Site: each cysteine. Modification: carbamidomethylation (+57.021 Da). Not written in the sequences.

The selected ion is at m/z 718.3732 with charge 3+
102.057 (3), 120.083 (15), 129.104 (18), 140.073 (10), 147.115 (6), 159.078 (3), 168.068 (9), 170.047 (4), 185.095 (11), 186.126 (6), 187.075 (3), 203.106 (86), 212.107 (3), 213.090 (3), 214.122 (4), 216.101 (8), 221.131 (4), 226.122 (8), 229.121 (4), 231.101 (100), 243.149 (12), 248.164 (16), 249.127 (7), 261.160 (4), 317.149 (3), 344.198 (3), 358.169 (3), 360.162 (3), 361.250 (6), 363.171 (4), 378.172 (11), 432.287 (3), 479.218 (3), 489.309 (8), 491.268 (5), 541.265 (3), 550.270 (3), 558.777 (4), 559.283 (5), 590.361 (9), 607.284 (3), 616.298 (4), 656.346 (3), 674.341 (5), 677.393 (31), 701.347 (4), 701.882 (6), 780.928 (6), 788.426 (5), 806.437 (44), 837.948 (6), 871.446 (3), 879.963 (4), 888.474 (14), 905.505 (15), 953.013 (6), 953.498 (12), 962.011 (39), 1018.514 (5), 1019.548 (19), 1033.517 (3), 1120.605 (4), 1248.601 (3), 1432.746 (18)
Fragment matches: {"147.115": "y1 +K", "248.164": "y2 +T", "361.250": "y3 +I", "432.287": "y4 +A", "489.309": "y5 +G", "590.361": "y6 +T", "677.393": "y7 +S", "806.437": "y8 +E", "905.505": "y9 +V", "1019.548": "y10 +N", "1120.605": "y11 +T", "1432.746": "y14 +PNT", "780.928": "y15(2+) +K", "837.948": "y16(2+) +N", "888.474": "y17(2+) +T", "962.011": "y18(2+) +F", "231.101": "b2 +TE", "378.172": "b3 +F", "479.218": "b4 +T", "1033.517": "b9", "1248.601": "b11 +TN", "674.341": "b12(2+) +V", "129.104": "y1-H2O", "788.426": "y8-H2O", "879.963": "y17-NH3(2+)", "953.498": "y18-NH3(2+)", "213.090": "b2-H2O", "360.162": "b3-H2O", "558.777": "b10-H2O(2+)", "616.298": "b11-NH3(2+)", "203.106": "a2", "159.078": "int TG", "186.126": "int NV-CO", "212.107": "int PN", "214.122": "int NV", "216.101": "int TN", "221.131": "int FT-CO", "229.121": "int VE", "243.149": "int NK", "249.127": "int FT", "317.149": "int NTT", "344.198": "int TNK", "363.171": "int FTN", "491.268": "int FTNK", "102.057": "imm(E)", "120.083": "imm(F)", "559.283": "b10-H2O(2+) isotope"}
Possible peptides:
* TEFTNKPNTTNVESTGAITK (0.99)
Modifications: none; Formula: C91H149N25O35; Monoisotopic mass: 2152.0648 Da; Error: +15.3 ppm; Matched intensity: 87%; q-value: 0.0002

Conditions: Sample conditions: material: bacterial cells; medium: meat simulation medium; time: exponential growth phase. Proteolytic enzyme: trypsin. Instrument = Q Exactive HF-X; fragmentation = HCD.